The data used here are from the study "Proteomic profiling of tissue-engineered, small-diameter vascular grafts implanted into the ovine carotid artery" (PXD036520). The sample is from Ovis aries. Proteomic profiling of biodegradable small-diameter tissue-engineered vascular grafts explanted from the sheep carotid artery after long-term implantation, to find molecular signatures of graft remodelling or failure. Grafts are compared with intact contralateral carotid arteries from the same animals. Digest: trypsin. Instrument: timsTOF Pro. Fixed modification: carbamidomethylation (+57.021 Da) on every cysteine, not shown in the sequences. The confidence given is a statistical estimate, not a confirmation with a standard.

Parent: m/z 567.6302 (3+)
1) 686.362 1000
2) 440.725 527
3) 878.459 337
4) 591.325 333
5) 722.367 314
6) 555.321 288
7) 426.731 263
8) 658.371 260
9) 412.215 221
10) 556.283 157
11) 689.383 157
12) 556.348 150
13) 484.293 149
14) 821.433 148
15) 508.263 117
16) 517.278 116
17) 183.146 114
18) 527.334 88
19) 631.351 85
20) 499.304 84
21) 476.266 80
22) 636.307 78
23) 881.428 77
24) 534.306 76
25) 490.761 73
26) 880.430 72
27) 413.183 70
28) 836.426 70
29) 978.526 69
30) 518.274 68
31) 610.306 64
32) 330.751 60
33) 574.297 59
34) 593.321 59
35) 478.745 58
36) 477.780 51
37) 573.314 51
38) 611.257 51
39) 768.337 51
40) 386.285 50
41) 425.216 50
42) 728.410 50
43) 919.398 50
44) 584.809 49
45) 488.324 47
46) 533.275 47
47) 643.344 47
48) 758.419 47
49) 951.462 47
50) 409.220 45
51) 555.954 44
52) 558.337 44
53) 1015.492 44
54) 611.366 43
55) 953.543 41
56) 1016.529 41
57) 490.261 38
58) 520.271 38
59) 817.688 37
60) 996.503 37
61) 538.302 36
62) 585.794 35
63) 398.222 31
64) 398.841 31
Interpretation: IRVDAMHGVMGPYVR
Assignment confidence: confident, 99%
Also possible: none
PTMs: none; Chemical formula: C74H121N23O19S2; Precursor error: +2.2 ppm; Share of listed intensity explained: 58%; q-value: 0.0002; Measured neutral mass: 1699.869 Da; Order not shown by the fragments: I1-D4, P12-R15
Fragment ions:
  412.215 b7++
  440.725 b8++
  484.293 b4
  490.261 b9++
  508.263 y9++
  517.278 y4-NH3
  534.306 y4
  538.302 b5-NH3
  555.321 b5
  574.297 y5-NH3
  591.325 y5
  658.371 a6
  686.362 b6
  722.367 y6
  821.433 y7
  878.459 y8
  880.430 b8
  881.428 b8 iso1